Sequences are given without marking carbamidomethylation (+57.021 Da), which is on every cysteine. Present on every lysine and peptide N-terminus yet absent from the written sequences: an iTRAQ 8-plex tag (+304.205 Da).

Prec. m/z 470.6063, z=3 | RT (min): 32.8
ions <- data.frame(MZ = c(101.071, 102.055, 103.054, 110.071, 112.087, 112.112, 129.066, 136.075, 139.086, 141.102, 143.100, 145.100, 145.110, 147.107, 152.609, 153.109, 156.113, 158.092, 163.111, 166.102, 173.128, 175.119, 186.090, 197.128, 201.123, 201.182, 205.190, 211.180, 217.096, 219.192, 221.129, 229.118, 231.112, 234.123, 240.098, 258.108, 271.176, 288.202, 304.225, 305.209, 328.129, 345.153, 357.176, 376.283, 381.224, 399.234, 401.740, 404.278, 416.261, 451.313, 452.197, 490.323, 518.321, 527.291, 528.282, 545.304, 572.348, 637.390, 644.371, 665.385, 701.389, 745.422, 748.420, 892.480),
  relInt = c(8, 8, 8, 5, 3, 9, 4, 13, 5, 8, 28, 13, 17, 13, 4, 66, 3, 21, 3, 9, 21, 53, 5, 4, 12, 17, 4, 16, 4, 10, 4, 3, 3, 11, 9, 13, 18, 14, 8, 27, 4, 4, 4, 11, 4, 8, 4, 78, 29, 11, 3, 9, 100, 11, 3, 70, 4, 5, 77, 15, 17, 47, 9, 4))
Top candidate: no peptide assigned
Observed mass: 1408.797 Da

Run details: Digestion of the proteins employed trypsin. Which instrument? Q Exactive.